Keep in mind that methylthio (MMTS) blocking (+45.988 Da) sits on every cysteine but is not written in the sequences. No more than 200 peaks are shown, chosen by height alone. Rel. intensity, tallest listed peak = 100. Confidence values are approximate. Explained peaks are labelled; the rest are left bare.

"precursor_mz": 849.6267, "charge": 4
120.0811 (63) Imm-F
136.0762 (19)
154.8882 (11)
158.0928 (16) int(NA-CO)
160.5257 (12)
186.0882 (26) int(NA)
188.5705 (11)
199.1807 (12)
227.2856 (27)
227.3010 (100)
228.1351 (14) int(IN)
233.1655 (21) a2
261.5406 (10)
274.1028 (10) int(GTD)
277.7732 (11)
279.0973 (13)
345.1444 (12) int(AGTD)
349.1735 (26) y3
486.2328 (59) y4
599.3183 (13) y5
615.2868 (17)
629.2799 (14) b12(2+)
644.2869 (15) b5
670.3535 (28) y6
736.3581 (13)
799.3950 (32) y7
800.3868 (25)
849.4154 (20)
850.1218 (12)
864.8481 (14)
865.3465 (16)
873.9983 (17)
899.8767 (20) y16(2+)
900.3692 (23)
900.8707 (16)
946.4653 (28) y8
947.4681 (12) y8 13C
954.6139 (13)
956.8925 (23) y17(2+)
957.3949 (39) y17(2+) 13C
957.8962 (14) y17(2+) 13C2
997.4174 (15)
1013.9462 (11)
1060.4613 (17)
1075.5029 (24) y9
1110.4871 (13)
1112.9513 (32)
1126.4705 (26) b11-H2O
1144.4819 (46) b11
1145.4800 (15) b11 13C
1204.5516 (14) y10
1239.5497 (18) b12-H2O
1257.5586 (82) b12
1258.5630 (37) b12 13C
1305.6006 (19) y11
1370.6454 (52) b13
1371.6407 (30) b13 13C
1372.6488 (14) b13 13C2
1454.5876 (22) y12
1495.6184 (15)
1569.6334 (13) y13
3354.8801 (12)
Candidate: FLMDHPGGSDSILINAGTDCTEEFEAIHSDK
Match confidence: 99%
Formula: C144H219N37O52S3; Error: -0.4 ppm; Matched intensity: 63%; Bond coverage: 17 of 30; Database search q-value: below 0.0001; Order taken from the database: F1-H5, P6-S11, A16-T18, S29-K31

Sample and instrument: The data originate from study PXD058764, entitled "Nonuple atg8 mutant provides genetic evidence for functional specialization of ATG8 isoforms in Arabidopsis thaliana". Taxonomy: Arabidopsis thaliana. Recorded for this sample: strain: Col-0; material: seedlings, 7-day-old; extract: streptavidin pull-down of biotinylated proteins, on-bead trypsin digest. The peptides come from proteins digested with trypsin. Which instrument and fragmentation? Orbitrap Exploris 480 and HCD.